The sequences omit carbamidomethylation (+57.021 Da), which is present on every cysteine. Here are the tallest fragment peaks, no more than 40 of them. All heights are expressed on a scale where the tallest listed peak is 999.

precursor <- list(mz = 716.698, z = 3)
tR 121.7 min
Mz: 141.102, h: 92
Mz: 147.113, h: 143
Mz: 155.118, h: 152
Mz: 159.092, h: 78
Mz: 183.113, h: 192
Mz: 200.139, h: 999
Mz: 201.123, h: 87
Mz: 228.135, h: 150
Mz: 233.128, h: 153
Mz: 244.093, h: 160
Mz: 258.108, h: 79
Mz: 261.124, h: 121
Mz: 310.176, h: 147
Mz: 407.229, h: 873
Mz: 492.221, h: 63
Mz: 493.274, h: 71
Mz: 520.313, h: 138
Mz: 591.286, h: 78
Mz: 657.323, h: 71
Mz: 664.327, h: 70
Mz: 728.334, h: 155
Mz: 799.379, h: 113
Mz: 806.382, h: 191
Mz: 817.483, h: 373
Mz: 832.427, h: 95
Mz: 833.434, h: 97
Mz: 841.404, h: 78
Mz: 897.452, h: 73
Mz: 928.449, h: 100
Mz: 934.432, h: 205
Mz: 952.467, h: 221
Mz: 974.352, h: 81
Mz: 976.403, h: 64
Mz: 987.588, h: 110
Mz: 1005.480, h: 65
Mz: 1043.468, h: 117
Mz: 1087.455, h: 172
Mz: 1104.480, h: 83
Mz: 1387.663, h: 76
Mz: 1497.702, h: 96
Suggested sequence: NIQEYFNDHGIPTVLPYK 0.90
Modifications: none
Calculated monoisotopic mass: 2147.0688 Da
Explained intensity: 63%
Cleavages seen: 8 of 17
Taxon: Bdellovibrio bacteriovorus
Observed mass: 2147.072 Da
Stretches of unproven order: N1-I2, Q3-E4, Y5-H9, G10-I11, P12-V14
Annotation: 147.113 y1 | 183.113 internal-TV-H2O | 200.139 a2 | 201.123 internal-TV | 228.135 b2 | 233.128 internal-PY-CO | 258.108 internal-QE | 261.124 internal-PY | 310.176 y2 | 407.229 y3 | 520.313 y4 | 806.382 b14-NH3^2 | 817.483 y7 | 832.427 y14^2 | 952.467 y16-NH3^2 | 987.588 y9

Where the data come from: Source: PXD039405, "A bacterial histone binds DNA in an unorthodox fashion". The sample: organism: Bdellovibrio bacteriovorus; material: cells; extract: whole cell extract; method: Q Exactive, HCD, 120 min gradient. Enzymatic digestion was performed using trypsin. Fragmentation by HCD.